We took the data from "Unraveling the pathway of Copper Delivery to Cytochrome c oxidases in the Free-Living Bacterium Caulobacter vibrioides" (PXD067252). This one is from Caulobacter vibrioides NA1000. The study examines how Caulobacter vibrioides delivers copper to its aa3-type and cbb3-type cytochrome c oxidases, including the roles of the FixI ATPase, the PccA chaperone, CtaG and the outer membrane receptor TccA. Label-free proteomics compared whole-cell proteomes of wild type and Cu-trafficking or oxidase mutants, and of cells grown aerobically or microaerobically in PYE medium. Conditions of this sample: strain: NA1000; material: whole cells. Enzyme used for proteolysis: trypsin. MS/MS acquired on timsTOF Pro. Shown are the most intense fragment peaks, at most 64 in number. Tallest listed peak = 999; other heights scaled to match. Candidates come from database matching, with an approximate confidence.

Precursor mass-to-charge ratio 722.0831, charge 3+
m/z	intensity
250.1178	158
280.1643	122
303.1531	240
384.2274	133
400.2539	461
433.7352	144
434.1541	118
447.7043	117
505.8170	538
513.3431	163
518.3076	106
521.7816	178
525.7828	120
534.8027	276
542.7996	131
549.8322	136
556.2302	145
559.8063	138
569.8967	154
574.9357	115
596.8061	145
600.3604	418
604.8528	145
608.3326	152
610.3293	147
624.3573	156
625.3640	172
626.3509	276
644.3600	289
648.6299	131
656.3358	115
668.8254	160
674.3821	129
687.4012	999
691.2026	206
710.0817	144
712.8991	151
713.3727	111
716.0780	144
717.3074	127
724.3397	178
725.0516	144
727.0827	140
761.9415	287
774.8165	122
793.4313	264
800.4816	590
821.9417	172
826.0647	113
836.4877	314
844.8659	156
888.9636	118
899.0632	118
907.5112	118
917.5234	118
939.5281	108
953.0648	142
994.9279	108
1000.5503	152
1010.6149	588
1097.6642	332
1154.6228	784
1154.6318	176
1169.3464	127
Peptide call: MKTPALPTVQSPLLSSLPGVK
Estimated probability: 0.99
Modified residues: none; Chemical formula: C98H170N24O28S; Calculated mass: 2163.2337 Da; Precursor mass error: -2.9 ppm; Bond coverage: 11 of 20; Protein match: Purine nucleoside phosphorylase (CCNA_00523, A0A0H3C4W1)
Explained peaks:
400.2539: y4
513.3431: y5
600.3604: y6
687.4012: y7
800.4816: y8
1010.6149: y10
505.8170: y10²⁺
1097.6642: y11
761.9415: y15²⁺
953.0648: y19²⁺
939.5281: b9
1154.6228: b11
626.3509: b12²⁺
604.8528: y12-NH3²⁺
624.3573: b6-H2O
525.7828: b10-NH3²⁺
674.3821: b13-NH3²⁺
1000.5503: b20-H2O²⁺
716.0780: parent-H2O³⁺